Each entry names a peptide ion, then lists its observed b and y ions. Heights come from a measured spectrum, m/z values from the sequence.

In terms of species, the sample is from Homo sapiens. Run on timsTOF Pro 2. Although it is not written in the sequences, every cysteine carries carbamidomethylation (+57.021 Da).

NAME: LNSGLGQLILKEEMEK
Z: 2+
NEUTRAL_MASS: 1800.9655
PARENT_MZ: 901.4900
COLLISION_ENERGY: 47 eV
'315.166': 704 [b3]
'372.188': 590 [b4]
'407.196': 764 [y3]
'536.238': 522 [y4]
'665.281': 386 [y5]
'670.352': 386 [b7]
'783.436': 379 [b8]
'793.376': 348 [y6]
'896.520': 553 [b9]
'906.460': 568 [y7]
'1009.604': 386 [b10]
'1019.544': 340 [y8]
'1132.628': 651 [y9]
'1137.699': 325 [b11]
'1317.708': 999 [y11]
'1688.889': 68 [y15]
//

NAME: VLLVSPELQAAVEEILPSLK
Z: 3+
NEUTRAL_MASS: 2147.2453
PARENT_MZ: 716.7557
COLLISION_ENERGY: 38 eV
'213.160': 758 [b2]
'326.244': 541 [b3]
'425.312': 999 [b4]
'444.282': 583 [y4]
'557.366': 674 [y5]
'670.450': 341 [y6]
'705.914': 624 [y13(2+)]
'738.440': 633 [b7]
'799.492': 516 [y7]
'851.524': 475 [b8]
'928.535': 949 [y8]
'979.582': 500 [b9]
'1027.603': 358 [y9]
'1050.619': 75 [b10]
'1098.641': 741 [y10]
'1169.678': 524 [y11]
//

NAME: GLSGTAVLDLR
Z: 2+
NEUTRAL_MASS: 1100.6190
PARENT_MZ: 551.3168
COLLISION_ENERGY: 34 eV
'288.203': 790 [y2]
'315.166': 220 [b4]
'403.230': 284 [y3]
'416.214': 295 [b5]
'487.251': 90 [b6]
'516.314': 386 [y4]
'615.382': 427 [y5]
'686.420': 999 [y6]
'787.467': 448 [y7]
'844.489': 331 [y8]
'931.521': 709 [y9]
//

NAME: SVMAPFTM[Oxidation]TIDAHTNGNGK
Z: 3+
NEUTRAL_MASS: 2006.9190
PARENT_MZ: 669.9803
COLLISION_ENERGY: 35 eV
'318.177': 988 [y3]
'633.307': 999 [b6]
'637.793': 902 [y12(2+)]
'845.882': 956 [b16(2+)]
'881.390': 966 [b8]
//

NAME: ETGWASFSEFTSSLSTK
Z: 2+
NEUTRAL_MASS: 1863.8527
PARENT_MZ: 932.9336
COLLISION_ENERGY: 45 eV
'248.160': 218 [y2]
'288.119': 285 [b3]
'335.193': 211 [y3]
'448.277': 208 [y4]
'474.198': 242 [b4]
'535.309': 239 [y5]
'545.235': 196 [b5]
'622.341': 386 [y6]
'632.267': 285 [b6]
'723.388': 469 [y7]
'779.336': 260 [b7]
'870.457': 193 [y8]
'995.411': 221 [b9]
'999.499': 530 [y9]
'1086.531': 999 [y10]
'1142.479': 202 [b10]
'1233.600': 172 [y11]
'1243.527': 126 [b11]
'1320.632': 172 [y12]
'1330.559': 80 [b12]
'1391.669': 377 [y13]
'1634.770': 55 [y15]
//

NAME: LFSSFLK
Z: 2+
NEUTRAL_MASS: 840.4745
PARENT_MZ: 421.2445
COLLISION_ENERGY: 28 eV
'260.197': 182 [y2]
'261.160': 199 [b2]
'407.265': 133 [y3]
'435.224': 260 [b4]
'494.297': 125 [y4]
'581.329': 828 [y5]
'582.292': 76 [b5]
'695.376': 148 [b6]
'728.398': 999 [y6]
//

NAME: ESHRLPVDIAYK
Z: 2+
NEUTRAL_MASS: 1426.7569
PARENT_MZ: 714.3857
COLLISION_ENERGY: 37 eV
'310.176': 999 [y2]
'354.141': 773 [b3]
'494.297': 659 [y4]
'609.324': 773 [y5]
'623.326': 603 [b5]
'708.393': 829 [y6]
'805.445': 942 [y7]
'819.447': 613 [b7]
'934.474': 811 [b8]
'1047.558': 94 [b9]
'1118.595': 85 [b10]
'1281.659': 519 [b11]
//

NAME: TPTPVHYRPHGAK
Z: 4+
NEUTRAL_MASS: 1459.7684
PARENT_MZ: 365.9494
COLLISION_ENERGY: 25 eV
'218.150': 424 [y2]
'275.171': 310 [y3]
'398.703': 702 [b7(2+)]
'412.230': 484 [y4]
'414.727': 456 [y7(2+)]
'483.257': 999 [y8(2+)]
'496.277': 383 [b5]
'532.791': 329 [y9(2+)]
'581.317': 493 [y10(2+)]
'665.384': 388 [y6]
'828.448': 447 [y7]
'965.506': 265 [y8]
'1064.575': 214 [y9]
//